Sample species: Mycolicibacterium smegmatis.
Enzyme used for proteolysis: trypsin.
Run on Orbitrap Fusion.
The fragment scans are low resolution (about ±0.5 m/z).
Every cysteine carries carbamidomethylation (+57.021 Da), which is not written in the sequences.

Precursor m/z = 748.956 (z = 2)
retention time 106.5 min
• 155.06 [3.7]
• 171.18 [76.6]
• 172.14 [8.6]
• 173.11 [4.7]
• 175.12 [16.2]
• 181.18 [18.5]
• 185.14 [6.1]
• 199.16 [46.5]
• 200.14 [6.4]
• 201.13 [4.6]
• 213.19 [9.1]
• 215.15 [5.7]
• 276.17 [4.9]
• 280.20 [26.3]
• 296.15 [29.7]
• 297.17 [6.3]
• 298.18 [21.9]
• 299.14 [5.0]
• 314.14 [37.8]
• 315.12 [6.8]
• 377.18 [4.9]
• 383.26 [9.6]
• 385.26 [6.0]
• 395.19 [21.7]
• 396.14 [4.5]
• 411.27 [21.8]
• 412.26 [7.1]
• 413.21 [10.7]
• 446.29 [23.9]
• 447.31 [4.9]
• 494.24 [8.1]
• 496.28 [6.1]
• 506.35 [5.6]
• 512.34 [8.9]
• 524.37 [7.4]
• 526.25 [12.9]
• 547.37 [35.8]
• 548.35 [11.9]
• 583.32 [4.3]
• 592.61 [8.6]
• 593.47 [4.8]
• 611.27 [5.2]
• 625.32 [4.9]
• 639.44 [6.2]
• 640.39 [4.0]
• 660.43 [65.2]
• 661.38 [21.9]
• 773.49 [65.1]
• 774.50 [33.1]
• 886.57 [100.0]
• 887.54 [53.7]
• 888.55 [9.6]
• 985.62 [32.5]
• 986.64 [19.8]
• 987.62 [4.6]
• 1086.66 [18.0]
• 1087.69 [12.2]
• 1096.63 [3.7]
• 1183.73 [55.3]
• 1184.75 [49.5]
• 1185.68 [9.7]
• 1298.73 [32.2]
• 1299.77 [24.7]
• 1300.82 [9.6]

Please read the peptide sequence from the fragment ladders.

The precursor's neutral mass is 1495.897 Da, given m/z 748.956 and charge 2+.

y ions in order from the C-terminus, measured from water plus a proton (19.018):
y1 175.12: +156.10 = R
y2 276.17: +101.05 = T
y4 446.29: +170.12 = perhaps A + V, or G + L/I (order unknown)
y5 547.37: +101.08 = T
y6 660.43: +113.06 = L/I
y7 773.49: +113.06 = L/I
y8 886.57: +113.08 = L/I
y9 985.62: +99.05 = V
y10 1086.66: +101.04 = T
y11 1183.73: +97.07 = P
y12 1298.73: +115.00 = D
Interval from the last y ion to the full peptide (MH+): 198.17 = perhaps P + T, or V + V (order unknown)

The b-ion series, read from the N-terminus, with a start of 1.007 (one proton):
b2 199.16: +198.15 = perhaps P + T, or V + V (order unknown)
b3 314.14: +114.98 = D
b4 411.27: +97.13 = P
b5 512.34: +101.07 = T
b6 611.27: +98.93 = V

The steps fix [198.15]DPTVLLLT[170.12]TR, where a mass stands for residues that they leave open. Each L may be isoleucine.

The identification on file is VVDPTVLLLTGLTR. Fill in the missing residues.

VV accounts for the 198.15 gap (calc. 198.137).
GL accounts for the 170.12 gap (calc. 170.106).
Calculated mass 1495.897 Da; observed 1495.897 Da.

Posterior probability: 99%
Peaks accounted for: y_8 = 886.57 | a_2 = 171.18 | y_6 = 660.43 | y_7 = 773.49 | y_11 = 1183.73 | y_8 isotope = 887.54 | y_11 isotope = 1184.75 | b_2 = 199.16 | b_3 = 314.14 | y_5 = 547.37 | y_7 isotope = 774.50 | y_9 = 985.62 | y_12 = 1298.73 | b_3-H2O = 296.15 | y_12 isotope = 1299.77 | y_4 = 446.29 | y_6 isotope = 661.38 | b_4 = 411.27 | y_9 isotope = 986.64 | b_2-H2O = 181.18 | y_10 = 1086.66 | y_1 = 175.12 | y_10 isotope = 1087.69 | y_5 isotope = 548.35 | a_4 = 383.26 | b_5 = 512.34 | y_11^2+ = 592.61 | b_5-H2O = 494.24 | b_4 isotope = 412.26 | b_6 = 611.27 | y_4 isotope = 447.31 | y_2 = 276.17 | a_6 = 583.32